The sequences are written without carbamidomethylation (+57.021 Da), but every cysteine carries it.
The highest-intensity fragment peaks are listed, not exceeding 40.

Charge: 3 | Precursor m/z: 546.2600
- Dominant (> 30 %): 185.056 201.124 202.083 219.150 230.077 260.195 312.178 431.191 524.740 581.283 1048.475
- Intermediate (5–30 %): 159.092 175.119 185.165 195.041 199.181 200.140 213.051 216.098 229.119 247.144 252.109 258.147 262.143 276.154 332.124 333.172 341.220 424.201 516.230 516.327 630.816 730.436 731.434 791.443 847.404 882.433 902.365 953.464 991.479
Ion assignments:
  202.08 a2
  213.05 b2-NH3
  230.08 b2
  260.20 y2
  424.20 y7^2+
  516.23 y9-NH3^2+
  524.74 y9^2+
  581.28 y10^2+
  630.82 y11^2+
  847.40 y7
  1048.48 y9
Potential peptides:
1) DNFVLSNHDDGYIK	90%
Elemental formula: C72H105N19O25 | Error: +3.2 ppm | Explained intensity: 37% | Bond coverage: 6 of 13 | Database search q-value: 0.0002 | Order not shown by the fragments: D1-N2, S6-N7, H8-Y12, I13-K14

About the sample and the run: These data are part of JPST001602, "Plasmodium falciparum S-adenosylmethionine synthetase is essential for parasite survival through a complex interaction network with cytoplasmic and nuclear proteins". Experimental condition: organism: Plasmodium falciparum; strain: NF54; extract: streptavidin pull-down of biotinylated proteins; method: nanoLC-MS/MS Orbitrap Exploris 480 DDA positive mode. Protease for the digest: trypsin. Acquired with HCD fragmentation.